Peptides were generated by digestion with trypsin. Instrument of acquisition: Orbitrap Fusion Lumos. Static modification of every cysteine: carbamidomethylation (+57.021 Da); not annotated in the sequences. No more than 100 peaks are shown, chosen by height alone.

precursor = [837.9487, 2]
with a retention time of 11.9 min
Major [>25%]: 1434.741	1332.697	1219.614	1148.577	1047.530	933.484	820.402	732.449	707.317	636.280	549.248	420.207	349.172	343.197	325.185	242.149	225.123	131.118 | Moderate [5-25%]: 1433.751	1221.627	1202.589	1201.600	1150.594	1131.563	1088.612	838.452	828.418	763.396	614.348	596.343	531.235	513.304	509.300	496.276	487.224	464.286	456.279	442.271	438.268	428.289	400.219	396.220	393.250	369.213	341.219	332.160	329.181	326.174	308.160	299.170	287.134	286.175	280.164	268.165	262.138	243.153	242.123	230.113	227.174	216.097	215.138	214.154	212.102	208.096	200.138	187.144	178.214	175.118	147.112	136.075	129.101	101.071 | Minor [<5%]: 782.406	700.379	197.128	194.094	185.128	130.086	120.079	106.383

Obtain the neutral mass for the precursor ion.
1673.883 Da, calculated as (m/z − 1.00728) × 2.

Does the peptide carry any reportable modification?
None.

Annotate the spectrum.
147.112 [y1]; 262.138 [y2]; 349.172 [y3]; 420.207 [y4]; 549.248 [y5]; 636.280 [y6]; 707.317 [y7]; 820.402 [y8]; 933.484 [y9]; 1047.530 [y10]; 1148.577 [y11]; 1219.614 [y12]; 1332.697 [y13]; 1433.751 [y14]; 242.149 [b2]; 343.197 [b3]; 456.279 [b4]; 129.101 [y1-18]; 130.086 [y1-17]; 531.235 [y5-18]; 1131.563 [y11-17]; 1201.600 [y12-18]; 225.123 [b2-17]; 325.185 [b3-18]; 326.174 [b3-17]; 438.268 [b4-18]; 509.300 [b5-18]; 214.154 [a2]; 428.289 [a4]; 185.128 [int(LA)]; 187.144 [int(TL-28)]; 197.128 [int(TL-18)]; 212.102 [int(QT-18)]; 215.138 [int(TL)]; 216.097 [int(TN)]; 227.174 [int(LL)]; 230.113 [int(QT)]; 268.165 [int(TLA-18)]; 286.175 [int(TLA)]; 287.134 [int(ATN)]; 329.181 [int(TNL)]; 341.219 [int(NLL)]; 400.219 [int(LATN)]; 101.071 [immonium Q]; 243.153 [b2 iso1]

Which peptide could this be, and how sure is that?
  LQTLATNLLASEASDK [almost certain, 99%]

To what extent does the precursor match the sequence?
The error is -0.4 ppm relative to the theoretical m/z of 837.9491.

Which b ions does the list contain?
b2, b3 and b4.